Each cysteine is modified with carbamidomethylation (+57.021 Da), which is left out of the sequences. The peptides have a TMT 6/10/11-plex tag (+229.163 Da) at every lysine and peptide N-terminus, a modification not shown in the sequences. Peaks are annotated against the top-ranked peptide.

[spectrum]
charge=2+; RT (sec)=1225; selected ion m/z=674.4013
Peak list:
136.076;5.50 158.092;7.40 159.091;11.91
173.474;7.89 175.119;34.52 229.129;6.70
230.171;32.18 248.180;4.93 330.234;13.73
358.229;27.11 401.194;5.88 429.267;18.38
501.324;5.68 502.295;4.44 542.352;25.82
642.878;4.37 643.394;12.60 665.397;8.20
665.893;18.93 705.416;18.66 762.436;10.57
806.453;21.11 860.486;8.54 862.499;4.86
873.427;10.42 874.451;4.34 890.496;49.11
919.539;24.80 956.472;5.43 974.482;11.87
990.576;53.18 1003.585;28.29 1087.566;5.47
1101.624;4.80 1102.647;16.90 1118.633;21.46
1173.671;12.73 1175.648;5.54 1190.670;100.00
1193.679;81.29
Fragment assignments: 136.076: Y immonium | 158.092: y1-NH3 | 175.119: y1 | 229.129: y2-NH3 | 230.171: whole tag | 330.234: a1 | 358.229: b1 | 429.267: b2 | 542.352: b3 | 643.394: y6 | 665.397: precursor-H2O++ | 665.893: precursor-NH3++ | 705.416: b4 | 762.436: b5 | 806.453: y7 | 862.499: a6 | 890.496: b6 | 919.539: y8 | 990.576: y9 | 1003.585: b7 | 1102.647: b8
Candidate: QALYGQLVAR
Certainty: almost certain
Could also be: -
Elemental formula: C58[13C]4H103N16[15N]O16
Bond coverage: 9 of 9
Protein: Aspartate aminotransferase (CHLRE_09g387726v5, A8J129)
Location: 354-363
Organism: Chlamydomonas reinhardtii
Observed mass: 1346.788 Da
Residues whose order the peaks leave open: none

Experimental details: The sample was sourced from Chlamydomonas reinhardtii. Recorded for this sample: material: extracellular vesicles from culture medium. Enzyme: trypsin. For these measurements the instrument was Orbitrap Fusion and fragmentation was done by HCD.